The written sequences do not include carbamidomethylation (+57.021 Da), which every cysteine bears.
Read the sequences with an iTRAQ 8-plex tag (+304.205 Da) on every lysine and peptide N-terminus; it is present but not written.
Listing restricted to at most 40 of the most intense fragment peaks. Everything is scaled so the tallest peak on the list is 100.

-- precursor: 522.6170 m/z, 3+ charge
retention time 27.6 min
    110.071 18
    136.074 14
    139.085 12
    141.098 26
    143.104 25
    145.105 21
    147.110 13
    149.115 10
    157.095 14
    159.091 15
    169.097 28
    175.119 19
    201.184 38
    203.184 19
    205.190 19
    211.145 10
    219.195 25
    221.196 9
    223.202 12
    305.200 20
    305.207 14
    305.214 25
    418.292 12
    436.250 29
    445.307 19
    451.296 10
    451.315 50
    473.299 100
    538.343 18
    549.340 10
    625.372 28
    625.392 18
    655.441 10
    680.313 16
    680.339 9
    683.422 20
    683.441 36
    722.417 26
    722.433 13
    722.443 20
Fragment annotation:
175.12	y1 +R
436.25	b1 +M
549.34	b2 +I
110.07	immonium H
136.07	immonium Y
305.21	cleaved tag
Peptide call: MIVTDIYNHR
Match probability: 0.55
Could also be: none in contention
Neutral mass: 1564.829 Da

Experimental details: Taxonomy: Felis catus. The sample: time: 7 days post-infection. The protease here was trypsin. Mass spectrometer used: TripleTOF 5600.